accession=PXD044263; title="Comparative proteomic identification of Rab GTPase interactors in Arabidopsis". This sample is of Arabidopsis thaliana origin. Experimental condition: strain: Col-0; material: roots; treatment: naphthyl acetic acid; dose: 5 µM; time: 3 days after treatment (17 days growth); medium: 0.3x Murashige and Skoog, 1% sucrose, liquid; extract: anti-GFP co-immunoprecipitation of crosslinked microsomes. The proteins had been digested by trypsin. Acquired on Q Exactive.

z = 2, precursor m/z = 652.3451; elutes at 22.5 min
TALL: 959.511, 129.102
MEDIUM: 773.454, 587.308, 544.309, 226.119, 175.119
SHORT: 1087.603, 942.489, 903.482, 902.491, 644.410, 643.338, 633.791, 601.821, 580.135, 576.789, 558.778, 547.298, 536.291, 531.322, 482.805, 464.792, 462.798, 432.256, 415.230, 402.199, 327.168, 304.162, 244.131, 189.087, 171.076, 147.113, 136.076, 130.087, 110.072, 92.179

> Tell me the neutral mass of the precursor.
Using (m/z − 1.00728) × 2, the mass is 1302.676 Da.

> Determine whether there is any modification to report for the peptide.
No, none.

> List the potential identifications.
1. TDKGEEIVKER, 99%

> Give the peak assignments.
  175.119 y1
  189.087 a2
  244.131 DK internal
  304.162 y2
  327.168 b3-H2O
  402.199 b4
  415.230 y3-NH3
  432.256 y3
  531.322 y4
  544.309 y9²⁺
  601.821 y10²⁺
  643.338 precursor-H2O²⁺
  644.410 y5
  773.454 y6
  902.491 y7
  942.489 y8-NH3
  959.511 y8
  1087.603 y9

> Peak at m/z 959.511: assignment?
m/z 959.511 is identified as y8, representing the last 8 residues (GEEIVKER), charge 1+.

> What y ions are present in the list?
y1, y2, y3, y4, y5, y6, y7, y8, y9 and y10.